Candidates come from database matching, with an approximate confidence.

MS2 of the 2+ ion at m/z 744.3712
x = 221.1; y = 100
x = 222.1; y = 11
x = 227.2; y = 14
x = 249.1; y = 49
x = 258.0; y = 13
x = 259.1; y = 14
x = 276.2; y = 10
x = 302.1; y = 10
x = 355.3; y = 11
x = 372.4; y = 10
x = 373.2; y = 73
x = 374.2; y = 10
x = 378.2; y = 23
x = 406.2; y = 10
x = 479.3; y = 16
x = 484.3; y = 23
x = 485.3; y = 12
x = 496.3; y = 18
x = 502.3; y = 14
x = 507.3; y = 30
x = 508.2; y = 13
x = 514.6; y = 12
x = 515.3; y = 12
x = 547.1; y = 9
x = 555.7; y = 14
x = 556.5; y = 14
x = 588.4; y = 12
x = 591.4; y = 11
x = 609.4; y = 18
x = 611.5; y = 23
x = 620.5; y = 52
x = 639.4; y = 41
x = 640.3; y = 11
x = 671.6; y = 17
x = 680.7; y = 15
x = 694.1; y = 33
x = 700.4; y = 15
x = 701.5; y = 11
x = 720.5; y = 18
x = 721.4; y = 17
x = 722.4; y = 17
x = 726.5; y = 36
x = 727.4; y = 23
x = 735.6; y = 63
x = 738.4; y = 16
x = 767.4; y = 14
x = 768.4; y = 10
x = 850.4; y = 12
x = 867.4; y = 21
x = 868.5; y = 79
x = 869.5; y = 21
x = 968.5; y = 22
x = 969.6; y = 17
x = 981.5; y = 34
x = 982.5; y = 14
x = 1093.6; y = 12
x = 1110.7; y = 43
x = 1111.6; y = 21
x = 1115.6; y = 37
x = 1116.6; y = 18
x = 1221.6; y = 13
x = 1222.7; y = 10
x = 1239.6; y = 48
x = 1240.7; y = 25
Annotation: 276.2 = y2, 373.2 = y3, 502.3 = y4, 639.4 = y5, 767.4 = y6, 868.5 = y7, 981.5 = y8, 1110.7 = y9, 1239.6 = y10, 620.5 = y10++, 694.1 = y11++, 249.1 = b2, 378.2 = b3, 507.3 = b4, 1115.6 = b9, 259.1 = y2-NH3, 355.3 = y3-H2O, 484.3 = y4-H2O, 1221.6 = y10-H2O, 968.5 = b8-H2O, 221.1 = a2, 479.3 = a4, 735.6 = precursor-H2O++, 374.2 = y3 iso1, 508.2 = b4 iso1, 640.3 = y5 iso1, 869.5 = y7 iso1, 969.6 = b8-H2O iso1, 982.5 = y8 iso1, 1111.6 = y9 iso1, 1116.6 = b9 iso1, 1240.7 = y10 iso1
Assignment: TFEEITKHEPEK
Certainty: 0.99
Other possibilities: none
Modified residues: none; Monoisotopic mass: 1486.7304 Da; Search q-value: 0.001; Precursor neutral mass: 1486.728 Da; Termini: one end was not made by the enzyme; Residues whose order the peaks leave open: E11-K12

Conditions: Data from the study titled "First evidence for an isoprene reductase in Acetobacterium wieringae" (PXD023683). Sample conditions: organism: enrichment culture (Acetobacterium wieringae and Comamonas sp.); material: cells; medium: H2/bicarbonate minimal medium; treatment: no isoprene; time: 10 days. The sample was digested using trypsin. Acquired on Orbitrap Fusion Lumos with HCD. The fragment scans are low resolution (about ±0.5 m/z).